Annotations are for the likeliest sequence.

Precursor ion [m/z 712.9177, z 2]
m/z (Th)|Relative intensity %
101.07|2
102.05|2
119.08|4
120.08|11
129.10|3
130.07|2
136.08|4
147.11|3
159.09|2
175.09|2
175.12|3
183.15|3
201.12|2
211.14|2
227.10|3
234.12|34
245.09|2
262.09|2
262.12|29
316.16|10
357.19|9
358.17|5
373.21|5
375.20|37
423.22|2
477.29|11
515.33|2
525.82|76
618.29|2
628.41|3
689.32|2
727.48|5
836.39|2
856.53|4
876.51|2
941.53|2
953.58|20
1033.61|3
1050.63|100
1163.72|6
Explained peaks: 175.12 y(1) +R; 515.33 y(4) +QLV; 628.41 y(5) +I; 727.48 y(6) +V; 856.53 y(7) +E; 953.58 y(8) +P; 477.29 y(8) 2+; 1050.63 y(9) +P; 525.82 y(9) 2+; 1163.72 y(10) +L; 262.12 b(2) +NF; 375.20 b(3) +L; 1033.61 y(9)-NH3; 245.09 b(2)-NH3; 357.19 b(3)-H2O; 358.17 b(3)-NH3; 234.12 a(2); 183.15 int LP-CO; 211.14 int LP; 227.10 int PE; 423.22 int PPEV; 101.07 imm Q; 102.05 imm E; 120.08 imm F
Likeliest peptide: NFLPPEVIQLVR, probability 99%
Molecular formula: C67H109N17O17
Explained intensity: 89%
Backbone bonds with an ion: 8 of 11

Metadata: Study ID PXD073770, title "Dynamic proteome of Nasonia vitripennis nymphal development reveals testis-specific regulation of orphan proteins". organism=Nasonia vitripennis. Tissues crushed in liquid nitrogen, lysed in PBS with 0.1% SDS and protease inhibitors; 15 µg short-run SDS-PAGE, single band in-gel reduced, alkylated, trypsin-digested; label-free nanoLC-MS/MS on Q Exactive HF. Proteolysis was carried out with trypsin. Instrument = Q Exactive HF.